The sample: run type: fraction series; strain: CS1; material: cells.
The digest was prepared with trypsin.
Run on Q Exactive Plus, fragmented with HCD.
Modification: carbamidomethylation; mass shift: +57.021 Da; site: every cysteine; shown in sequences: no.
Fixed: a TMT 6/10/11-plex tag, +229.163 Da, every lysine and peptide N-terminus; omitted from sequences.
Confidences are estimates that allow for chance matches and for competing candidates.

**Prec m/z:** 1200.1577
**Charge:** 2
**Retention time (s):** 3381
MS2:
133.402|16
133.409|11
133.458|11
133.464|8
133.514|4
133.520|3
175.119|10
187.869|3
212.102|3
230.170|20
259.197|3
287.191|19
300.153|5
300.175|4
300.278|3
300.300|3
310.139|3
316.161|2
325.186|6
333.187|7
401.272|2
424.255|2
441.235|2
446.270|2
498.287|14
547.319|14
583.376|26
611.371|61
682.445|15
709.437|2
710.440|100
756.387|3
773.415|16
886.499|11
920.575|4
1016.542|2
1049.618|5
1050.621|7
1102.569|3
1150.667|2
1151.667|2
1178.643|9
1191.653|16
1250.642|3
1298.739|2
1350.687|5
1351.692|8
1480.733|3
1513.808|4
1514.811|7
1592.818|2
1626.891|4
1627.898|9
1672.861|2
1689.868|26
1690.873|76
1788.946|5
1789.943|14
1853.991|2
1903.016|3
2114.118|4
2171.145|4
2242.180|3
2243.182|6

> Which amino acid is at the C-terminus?
Residue: arginine (R).

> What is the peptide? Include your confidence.
  GPNIVPLETFSELPETIGTR, probability 99%

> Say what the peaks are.
y1 (175.12), int(PN) (212.10), intact tag (230.17), a1 (259.20), b1 (287.19), y3-NH3 (316.16), int(PNI) (325.19), y3 (333.19), int(PNIV) (424.26), int(PLET) (441.24), y4 (446.27), b3 (498.29), y5 (547.32), a4 (583.38), b4 (611.37), a5 (682.45), b5 (710.44), y7-NH3 (756.39), y7 (773.42), y8 (886.50), b7 (920.58), b8 (1049.62), b8 isotope (1050.62), y10 (1102.57), b9 (1150.67), b9 isotope (1151.67), y12 (1350.69), y12 isotope (1351.69), b12 (1513.81), y14 (1592.82), b13 (1626.89), y15 (1689.87), y16 (1788.95)

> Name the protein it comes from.
Aconitate hydratase A (E8L03_09675, A0ABX6NHU3), residues 452 to 471; the same sequence is also encoded elsewhere (other genes: 1).

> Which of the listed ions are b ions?
b1, b3, b4, b5, b7, b8, b9, b12 and b13.